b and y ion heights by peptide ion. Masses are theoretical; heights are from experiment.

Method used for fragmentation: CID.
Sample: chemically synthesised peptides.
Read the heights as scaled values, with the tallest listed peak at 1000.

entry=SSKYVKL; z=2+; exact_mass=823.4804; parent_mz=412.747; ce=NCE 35
# Peak m/z, RA, annotation
132.1019, 160, y1
175.0713, 170, b2
260.1969, 370, y2
261.6679, 40, y4^2
303.1663, 110, b3
325.7154, 740, y5^2
347.2001, 540, b6^2
359.2653, 180, y3
369.2314, 320, y6^2
466.2296, 180, b4
522.3286, 580, y4
565.2980, 1000, b5
650.4236, 350, y5
693.3930, 480, b6
737.4556, 30, y6

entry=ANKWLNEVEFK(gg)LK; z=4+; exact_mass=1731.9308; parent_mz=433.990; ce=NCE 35
# Peak m/z, RA, annotation
130.6021, 60, y2^2
147.1128, 80, y1
157.5948, 10, b3^2
186.0873, 120, b2
217.1392, 10, y4^3
250.6344, 10, b4^2
251.6710, 40, y3^2
260.1969, 440, y2
293.1762, 410, y6^3
307.1765, 170, b5^2
314.1823, 50, b3
325.2052, 230, y4^2
336.1904, 20, y7^3
364.1979, 80, b6^2
374.2047, 140, y8^3
389.7265, 160, y5^2
411.8994, 240, y9^3
439.2607, 130, y6^2
473.9259, 60, y10^3
478.2534, 150, b8^2
491.9210, 190, b11^3
500.2616, 70, b4
502.3347, 310, y3
503.7820, 210, y7^2
516.6242, 1000, y11^3
529.6157, 130, b12^3
542.7747, 180, b9^2
554.6385, 680, y12^3
560.8035, 450, y8^2
613.3456, 120, b5
616.3090, 70, b10^2
617.3455, 40, y9^2
649.4032, 370, y4
710.3852, 80, y10^2
727.3886, 20, b6
737.3779, 40, b11^2
778.4457, 250, y5
856.4312, 40, b7
877.5142, 50, y6
955.4996, 10, b8

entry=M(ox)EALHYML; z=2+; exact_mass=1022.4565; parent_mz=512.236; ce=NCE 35
# Peak m/z, RA, annotation
263.1424, 114, y2
277.0853, 129, b2
348.1224, 157, b3
381.1680, 643, b6^2
426.2057, 86, y3
438.7178, 129, y7^2
446.6882, 1000, b7^2
461.2065, 57, b4
563.2646, 114, y4
598.2654, 171, b5
676.3487, 214, y5
747.3858, 329, y6
761.3287, 457, b6
876.4284, 43, y7
892.3692, 514, b7

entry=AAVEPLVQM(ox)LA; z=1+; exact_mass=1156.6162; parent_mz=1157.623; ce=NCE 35
# Peak m/z, RA, annotation
478.2330, 50, y4
577.3014, 50, y5
581.3293, 50, b6
680.3978, 220, b7
787.4382, 760, y7
808.4564, 130, b8
916.4808, 120, y8
955.4918, 310, b9
1015.5493, 20, y9
1068.5758, 1000, b10

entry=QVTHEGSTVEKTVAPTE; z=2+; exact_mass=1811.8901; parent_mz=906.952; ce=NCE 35
# Peak m/z, RA, annotation
329.1819, 12, b3
346.1609, 420, y3
417.1980, 222, y4
420.6960, 12, b8^2
516.2664, 37, y5
537.7875, 12, y10^2
595.2834, 37, b5
598.7990, 25, b11^2
617.3141, 37, y6
649.3228, 25, b12^2
652.3049, 25, b6
698.8570, 25, b13^2
734.3755, 173, b14^2
739.3369, 37, b7
742.8650, 111, y14^2
745.4091, 111, y7
782.9019, 62, b15^2
793.3889, 161, y15^2
833.4258, 1000, b16^2
840.3846, 74, b8
842.9230, 284, y16^2
939.4531, 62, b9
973.5201, 37, y9
1068.4956, 86, b10
1074.5677, 49, y10
1161.5997, 25, y11
1196.5906, 62, b11
1218.6212, 111, y12
1297.6383, 12, b12
1347.6638, 49, y13
1396.7067, 185, b13
1467.7438, 407, b14

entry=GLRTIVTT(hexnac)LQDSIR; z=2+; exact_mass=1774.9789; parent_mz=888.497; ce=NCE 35
# Peak m/z, RA, annotation
327.2139, 50, b3
375.2350, 630, y3
428.2616, 20, b4
490.2620, 20, y4
541.3456, 10, b5
579.8401, 20, b9^2
618.3206, 20, y5
640.4141, 60, b6
643.8694, 20, b10^2
674.8696, 20, y10^2
701.3828, 30, b11^2
731.4046, 30, y6
741.4617, 20, b7
801.4409, 30, b13^2
803.4440, 30, y12^2
859.9860, 150, y13^2
1035.5317, 40, y7
1045.5887, 20, b8
1136.5793, 40, y8
1158.6729, 30, b9
1235.6478, 60, y9
1286.7314, 50, b10
1348.7318, 60, y10
1401.7584, 1000, b11
1449.7795, 210, y11
1488.7904, 40, b12
1601.8745, 100, b13

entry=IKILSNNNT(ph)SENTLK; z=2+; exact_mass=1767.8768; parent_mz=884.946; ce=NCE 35
# Peak m/z, RA, annotation
260.1969, 70, y2
355.2704, 530, b3
361.2445, 120, y3
392.2398, 50, b7^2
436.6917, 10, y7^2
449.2613, 20, b8^2
468.3544, 360, b4
475.2875, 470, y4
539.7682, 110, b9^2
550.7346, 60, y9^2
555.3865, 140, b5
583.2843, 60, b10^2
604.3301, 300, y5
607.7561, 140, y10^2
647.8056, 20, b11^2
651.2721, 210, y11^2
669.4294, 150, b6
691.3621, 1000, y6
704.8270, 100, b12^2
707.8141, 60, y12^2
755.3509, 260, b13^2
764.3561, 200, y13^2
783.4723, 240, b7
811.8929, 130, b14^2
828.4036, 440, y14^2
872.3761, 150, y7
897.5153, 120, b8
986.4190, 180, y8
1078.5293, 70, b9
1100.4619, 240, y9
1165.5613, 130, b10
1214.5049, 300, y10
1294.6039, 230, b11
1301.5369, 680, y11
1408.6469, 110, b12
1414.6210, 410, y12
1509.6945, 90, b13
1527.7051, 270, y13
1622.7786, 90, b14

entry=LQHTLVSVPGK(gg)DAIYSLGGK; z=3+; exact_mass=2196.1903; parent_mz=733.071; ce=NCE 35
# Peak m/z, RA, annotation
242.1499, 20, b2
261.1557, 30, y3
374.2398, 20, y4
379.2088, 30, b3
439.7584, 10, b8^2
461.2718, 50, y5
462.2453, 20, y9^2
480.2565, 20, b4
583.3142, 80, y10^2
593.3406, 40, b5
611.8250, 20, y11^2
624.3351, 120, y6
637.8644, 50, b11^2
660.3513, 1000, y12^2
692.4090, 130, b6
695.3779, 190, b12^2
709.8856, 70, y13^2
737.4192, 20, y7
753.4016, 40, y14^2
779.4410, 80, b7
787.4385, 40, b14^2
802.9358, 80, y15^2
808.4564, 70, y8
859.4778, 60, y16^2
868.9702, 20, b15^2
878.5094, 200, b8
910.0016, 110, y17^2
912.4861, 20, b16^2
923.4833, 120, y9
969.0282, 20, b17^2
975.5622, 20, b9
978.5311, 370, y18^2
997.5389, 30, b18^2
1026.0497, 10, b19^2
1042.5604, 30, y19^2
1222.6426, 20, y11
1319.6954, 100, y12

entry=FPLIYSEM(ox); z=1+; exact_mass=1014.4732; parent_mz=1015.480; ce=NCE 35
# Peak m/z, RA, annotation
295.0958, 30, y2
358.2125, 110, b3
382.1279, 90, y3
471.2966, 300, b4
545.1912, 520, y4
634.3599, 770, b5
658.2753, 240, y5
721.3920, 190, b6
771.3593, 90, y6
850.4345, 1000, b7
868.4121, 100, y7

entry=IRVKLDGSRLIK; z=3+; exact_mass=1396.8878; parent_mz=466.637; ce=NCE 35
# Peak m/z, RA, annotation
147.1128, 93, y1
185.1341, 12, b3^2
249.1815, 23, b4^2
260.1969, 35, y2
270.1924, 70, b2
305.7236, 186, b5^2
337.2214, 860, y6^2
363.2371, 326, b6^2
369.2609, 47, b3
373.2809, 35, y3
391.7478, 23, b7^2
394.7349, 128, y7^2
435.2638, 47, b8^2
451.2769, 163, y8^2
497.3558, 233, b4
513.3143, 174, b9^2
515.3244, 23, y9^2
529.3820, 105, y4
564.8586, 81, y10^2
569.8564, 279, b10^2
610.4399, 93, b5
616.4141, 58, y5
626.3984, 1000, b11^2
642.9092, 58, y11^2
673.4355, 302, y6
725.4669, 616, b6
788.4625, 140, y7
901.5466, 12, y8

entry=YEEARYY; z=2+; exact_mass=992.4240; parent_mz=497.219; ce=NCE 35
# Peak m/z, RA, annotation
182.0812, 40, y1
293.1132, 430, b2
345.1445, 50, y2
406.6823, 30, b6^2
422.1558, 80, b3
501.2456, 10, y3
572.2827, 210, y4
649.2940, 50, b5
701.3253, 1000, y5
812.3574, 90, b6
830.3679, 80, y6